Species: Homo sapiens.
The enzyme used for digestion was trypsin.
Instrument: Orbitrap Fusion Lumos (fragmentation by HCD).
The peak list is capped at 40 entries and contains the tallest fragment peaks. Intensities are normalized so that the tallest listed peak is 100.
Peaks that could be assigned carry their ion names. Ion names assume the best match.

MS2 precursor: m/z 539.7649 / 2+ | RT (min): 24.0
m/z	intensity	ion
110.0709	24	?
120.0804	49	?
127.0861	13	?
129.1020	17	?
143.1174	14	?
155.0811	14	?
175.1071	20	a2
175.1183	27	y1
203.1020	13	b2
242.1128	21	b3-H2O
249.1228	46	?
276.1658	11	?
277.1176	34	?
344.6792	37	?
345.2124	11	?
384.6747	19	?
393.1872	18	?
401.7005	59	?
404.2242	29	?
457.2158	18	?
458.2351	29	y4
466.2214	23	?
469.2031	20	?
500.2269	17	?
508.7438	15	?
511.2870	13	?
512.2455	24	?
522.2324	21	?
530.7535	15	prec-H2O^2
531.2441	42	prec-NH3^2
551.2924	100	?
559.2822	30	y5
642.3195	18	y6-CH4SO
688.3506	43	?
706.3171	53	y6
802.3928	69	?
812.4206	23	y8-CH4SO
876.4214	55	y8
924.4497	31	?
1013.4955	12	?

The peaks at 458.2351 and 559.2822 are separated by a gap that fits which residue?
The two peaks differ by 101.0471; this matches threonine (T), residue mass 101.0477.

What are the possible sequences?
- TTGIM[Oxidation]TPGER: almost certain, 99%

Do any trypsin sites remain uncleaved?
Zero missed sites.

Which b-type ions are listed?
b2.

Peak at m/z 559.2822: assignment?
You are looking at y5 at m/z 559.2822, which corresponds to the last 5 residues (TPGER), charge 1+.

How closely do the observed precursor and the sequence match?
Error in ppm: +2.6 (calculated m/z 539.7635).